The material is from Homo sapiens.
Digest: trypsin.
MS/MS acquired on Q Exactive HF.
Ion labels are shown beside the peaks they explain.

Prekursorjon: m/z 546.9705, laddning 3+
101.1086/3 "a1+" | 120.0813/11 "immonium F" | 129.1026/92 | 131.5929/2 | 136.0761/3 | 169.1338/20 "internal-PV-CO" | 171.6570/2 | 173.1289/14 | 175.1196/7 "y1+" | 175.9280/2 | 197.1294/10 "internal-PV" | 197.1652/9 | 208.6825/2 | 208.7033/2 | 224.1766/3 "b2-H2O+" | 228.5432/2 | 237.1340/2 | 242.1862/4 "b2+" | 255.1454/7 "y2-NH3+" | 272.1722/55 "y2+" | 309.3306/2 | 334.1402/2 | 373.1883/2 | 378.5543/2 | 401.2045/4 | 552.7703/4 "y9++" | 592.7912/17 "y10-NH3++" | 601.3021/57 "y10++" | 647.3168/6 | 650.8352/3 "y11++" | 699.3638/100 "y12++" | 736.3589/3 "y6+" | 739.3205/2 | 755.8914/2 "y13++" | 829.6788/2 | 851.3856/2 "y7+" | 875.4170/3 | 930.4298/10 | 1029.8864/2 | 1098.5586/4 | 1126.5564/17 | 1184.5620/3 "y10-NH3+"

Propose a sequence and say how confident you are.
KIPVPPRDFTSEPR - near certain

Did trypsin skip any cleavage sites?
2 missed, following K1 and R7.

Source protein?
Eukaryotic translation initiation factor 2 subunit 3B (EIF2S3B, Q2VIR3), residues 242 to 255; the same sequence is also encoded elsewhere (other genes: 1).

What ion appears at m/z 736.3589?
m/z 736.3589 is labelled y6+, which refers to the last 6 residues (FTSEPR), charge 1+.